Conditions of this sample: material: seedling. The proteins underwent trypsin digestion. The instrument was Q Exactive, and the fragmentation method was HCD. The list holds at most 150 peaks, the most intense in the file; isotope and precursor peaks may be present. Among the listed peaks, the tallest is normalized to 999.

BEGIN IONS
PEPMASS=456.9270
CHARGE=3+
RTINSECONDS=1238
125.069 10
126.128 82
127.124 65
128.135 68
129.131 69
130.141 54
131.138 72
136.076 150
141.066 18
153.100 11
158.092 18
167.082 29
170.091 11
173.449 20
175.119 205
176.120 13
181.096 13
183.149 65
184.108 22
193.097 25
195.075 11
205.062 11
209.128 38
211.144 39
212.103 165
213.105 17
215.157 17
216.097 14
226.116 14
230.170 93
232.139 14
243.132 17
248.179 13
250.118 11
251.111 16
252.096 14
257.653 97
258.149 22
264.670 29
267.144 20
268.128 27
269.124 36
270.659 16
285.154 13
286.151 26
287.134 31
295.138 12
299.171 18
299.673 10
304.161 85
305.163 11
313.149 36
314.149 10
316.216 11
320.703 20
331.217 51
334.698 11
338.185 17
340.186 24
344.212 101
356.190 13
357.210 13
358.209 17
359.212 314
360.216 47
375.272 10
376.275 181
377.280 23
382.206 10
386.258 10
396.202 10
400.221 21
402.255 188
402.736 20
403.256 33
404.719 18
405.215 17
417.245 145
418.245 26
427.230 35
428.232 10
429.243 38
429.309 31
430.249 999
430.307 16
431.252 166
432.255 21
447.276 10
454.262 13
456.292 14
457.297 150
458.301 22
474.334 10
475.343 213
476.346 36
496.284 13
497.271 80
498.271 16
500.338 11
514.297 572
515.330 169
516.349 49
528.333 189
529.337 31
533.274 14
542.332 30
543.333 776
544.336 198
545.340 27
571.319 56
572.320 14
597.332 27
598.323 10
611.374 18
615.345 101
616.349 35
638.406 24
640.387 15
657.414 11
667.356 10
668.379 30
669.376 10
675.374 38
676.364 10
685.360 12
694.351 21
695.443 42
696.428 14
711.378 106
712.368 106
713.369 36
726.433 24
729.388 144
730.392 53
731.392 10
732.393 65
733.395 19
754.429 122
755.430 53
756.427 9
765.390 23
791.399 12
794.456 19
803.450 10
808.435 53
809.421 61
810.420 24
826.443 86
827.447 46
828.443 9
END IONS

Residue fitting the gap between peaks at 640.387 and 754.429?
The step is 114.042; asparagine (N) has residue mass 114.043 and matches it.

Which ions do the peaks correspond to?
430.249 = b2, 543.333 = b3, 514.297 = y4, 359.212 = b1, 175.119 = y1, 544.336 = b3 M+1, 402.255 = a2, 431.252 = b2 M+1, 212.103 = int. PN, 417.245 = y3, 729.388 = y6, 754.429 = b5, 711.378 = y6-H2O, 712.368 = y6-NH3, 615.345 = y5, 257.653 = y4++, 230.170 = whole tag, 826.443 = y7, 304.161 = y2, 126.128 = reporter ion, 497.271 = y4-NH3, 131.138 = reporter ion, 129.131 = reporter ion, 128.135 = reporter ion, 127.124 = reporter ion, 183.149 = int. IP-CO, 809.421 = y7-NH3, 130.141 = reporter ion, 730.392 = y6 M+1, 755.430 = b5 M+1, 808.435 = y7-H2O, 331.217 = a1, 360.216 = b1 M+1, 827.447 = y7 M+1, 211.144 = int. IP, 209.128 = y3++, 713.369 = y6-NH3 M+1, 313.149 = int. PNT, 616.349 = y5 M+1, 403.256 = a2 M+1, 287.134 = y2-NH3, 545.340 = b3 M+2, 597.332 = y5-H2O, 418.245 = y3 M+1, 286.151 = y2-H2O, 340.186 = int. PLE, 810.420 = y7-NH3 M+1, 726.433 = a5, 184.108 = int. PN-CO, 432.255 = b2 M+2, 400.221 = y3-NH3, 158.092 = y1-NH3, 404.719 = y7-H2O++, 299.171 = y5-H2O++, 213.105 = int. PN M+1, 243.132 = int. LE, 405.215 = y7-NH3++, 498.271 = y4-NH3 M+1, 640.387 = b4, 216.097 = int. NT, 176.120 = y1 M+1, 496.284 = y4-H2O, 356.190 = y6-H2O++, 295.138 = int. PNT-H2O, 305.163 = y2 M+1, 731.392 = y6 M+2, 299.673 = y5-H2O++ M+1, 598.323 = y5-NH3, 314.149 = int. PNT M+1, 756.427 = b5 M+2

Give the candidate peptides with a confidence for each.
(tmt)-EAIPNTPLER
Conf.: almost certain

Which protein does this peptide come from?
Large ribosomal subunit protein uL14c (rpl14, P56792), residues 45 to 54.

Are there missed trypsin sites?
There are none.

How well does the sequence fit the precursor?
From the calculated m/z, 456.9277, an error of -1.5 ppm follows.